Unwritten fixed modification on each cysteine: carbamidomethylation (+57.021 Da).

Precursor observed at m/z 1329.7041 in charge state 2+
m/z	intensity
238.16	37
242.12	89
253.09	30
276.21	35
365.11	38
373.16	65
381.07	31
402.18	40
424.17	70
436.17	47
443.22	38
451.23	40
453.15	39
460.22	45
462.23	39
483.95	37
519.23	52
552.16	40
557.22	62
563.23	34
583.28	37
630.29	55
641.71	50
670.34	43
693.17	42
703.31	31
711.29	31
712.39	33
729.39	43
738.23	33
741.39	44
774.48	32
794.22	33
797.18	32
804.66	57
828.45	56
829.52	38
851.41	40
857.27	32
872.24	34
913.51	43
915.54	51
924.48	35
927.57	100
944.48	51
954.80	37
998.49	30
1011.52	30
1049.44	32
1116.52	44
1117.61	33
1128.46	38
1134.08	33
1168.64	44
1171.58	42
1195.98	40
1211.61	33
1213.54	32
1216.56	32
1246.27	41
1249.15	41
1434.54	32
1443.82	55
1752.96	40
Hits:
1) SALQNAGSIAGM(+15.99)VLTTEAVVVEKPEK [90%]
Mods: oxidation on M12; Theoretical neutral mass: 2657.3946 Da; Matched intensity: 20%; Bonds covered: 9 of 25; Source protein: Chaperonin GroEL 1 (groEL1, Q119S1); Taxon: Trichodesmium erythraeum; Precursor neutral mass: 2657.394 Da
Peak annotations:
y2	276.21
y3	373.16
y5	630.29
y6	729.39
y7	828.45
y8	927.57
y9	998.49
b10	913.51
b13	1216.56
b8-H2O	711.29
y7+i	829.52

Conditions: Derived from Trichodesmium erythraeum IMS101. Sample conditions: strain: IMS101. The peptides come from proteins digested with trypsin. Run on Orbitrap Fusion. MS2 resolution: low (0.5 m/z tolerance).